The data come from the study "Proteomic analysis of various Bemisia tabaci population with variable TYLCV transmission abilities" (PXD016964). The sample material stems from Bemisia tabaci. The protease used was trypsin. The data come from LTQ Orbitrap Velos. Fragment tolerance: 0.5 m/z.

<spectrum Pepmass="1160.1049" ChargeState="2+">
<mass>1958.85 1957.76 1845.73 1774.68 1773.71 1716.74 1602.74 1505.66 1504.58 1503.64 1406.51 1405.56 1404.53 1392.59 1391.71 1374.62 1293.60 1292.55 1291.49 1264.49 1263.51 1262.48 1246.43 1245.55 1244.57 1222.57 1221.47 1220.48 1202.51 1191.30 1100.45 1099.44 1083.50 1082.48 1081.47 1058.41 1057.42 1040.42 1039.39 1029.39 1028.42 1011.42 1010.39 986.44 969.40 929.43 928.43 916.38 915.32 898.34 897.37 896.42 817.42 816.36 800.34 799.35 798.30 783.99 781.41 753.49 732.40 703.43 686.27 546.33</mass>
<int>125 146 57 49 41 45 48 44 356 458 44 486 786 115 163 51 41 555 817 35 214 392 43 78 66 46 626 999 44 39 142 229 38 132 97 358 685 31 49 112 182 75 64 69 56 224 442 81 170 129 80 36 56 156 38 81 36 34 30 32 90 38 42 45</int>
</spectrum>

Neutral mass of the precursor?
Take the m/z, subtract 1.00728, multiply what remains by 2, and you get 2318.195 Da.

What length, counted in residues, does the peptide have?
Peptide length = 21 residues.

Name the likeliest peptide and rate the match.
ITDWSNVVLAYEPVWAIGTGK (0.99)

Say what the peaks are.
546.33 = y6; 732.40 = y7; 798.30 = b7-H2O; 799.35 = b7-NH3; 800.34 = b7-NH3 13C; 816.36 = b7; 817.42 = b7 13C; 897.37 = b8-H2O; 898.34 = b8-NH3; 915.32 = b8; 916.38 = b8 13C; 928.43 = y9; 929.43 = y9 13C; 986.44 = y18-H2O^2+; 1010.39 = b9-H2O; 1011.42 = b9-NH3; 1028.42 = b9; 1029.39 = b9 13C; 1039.39 = y10-H2O; 1057.42 = y10; 1058.41 = y10 13C; 1081.47 = b10-H2O; 1082.48 = b10-NH3; 1083.50 = b10-NH3 13C; 1099.44 = b10; 1100.45 = b10 13C; 1202.51 = y11-H2O; 1220.48 = y11; 1221.47 = y11 13C; 1244.57 = b11-H2O; 1245.55 = b11-NH3; 1246.43 = b11-NH3 13C; 1262.48 = b11; 1263.51 = b11 13C; 1291.49 = y12; 1292.55 = y12 13C; 1374.62 = b12-NH3; 1391.71 = b12; 1392.59 = b12 13C; 1404.53 = y13; 1405.56 = y13 13C; 1503.64 = y14; 1504.58 = y14 13C; 1602.74 = y15; 1716.74 = y16; 1773.71 = b15; 1774.68 = b15 13C; 1957.76 = b17; 1958.85 = b17 13C

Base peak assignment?
m/z 1220.48 represents y11, namely the last 11 residues (YEPVWAIGTGK), charge 1+.

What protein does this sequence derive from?
Triosephosphate isomerase (BEMITA_LOCUS9604, A0A7S5HG25), residues 153 to 173.

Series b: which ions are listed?
b7, b8, b9, b10, b11, b12, b15 and b17.